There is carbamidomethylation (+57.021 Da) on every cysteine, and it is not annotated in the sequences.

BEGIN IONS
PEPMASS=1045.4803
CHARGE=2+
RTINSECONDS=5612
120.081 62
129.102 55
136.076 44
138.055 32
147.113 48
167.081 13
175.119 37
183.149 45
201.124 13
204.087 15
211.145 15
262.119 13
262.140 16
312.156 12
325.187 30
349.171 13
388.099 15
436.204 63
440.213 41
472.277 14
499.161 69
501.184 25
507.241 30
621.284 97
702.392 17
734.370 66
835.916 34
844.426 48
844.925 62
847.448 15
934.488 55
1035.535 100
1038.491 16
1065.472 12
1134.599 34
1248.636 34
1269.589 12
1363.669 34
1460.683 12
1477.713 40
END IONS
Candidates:
- (ac)-NMDPLNDNVTSLLNASSDK, probability 0.90
Modified residues: acetylation on the N-terminus | Elemental formula: C85H140N24O35S | Intensity explained: 71% | Backbone bonds with an ion: 15 of 18 | From protein: Myosin-11 (MYH11, P35749) | Precursor neutral mass: 2088.946 Da | Stretches of unproven order: N1-D3, P4-L5
Peak identities: y10 1035.535; y6 621.284; y7 734.370; y4 436.204; y16^2+ M+1 844.925; y1-18 129.102; y9 934.488; y1 147.113; y16^2+ 844.426; int(PL-28) 183.149; int(DPLN) 440.213; y14 1477.713; y13 1363.669; y12 1248.636; y11 1134.599; y16-17^2+ 835.916; y5 507.241; int(PLN) 325.187; y2 262.140; int(PL) 211.145; y8 847.448; int(VT) 201.124; y3 349.171; y14-17 1460.683

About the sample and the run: The analysed material came from Homo sapiens. For digestion, trypsin was used. Fragmentation | HCD.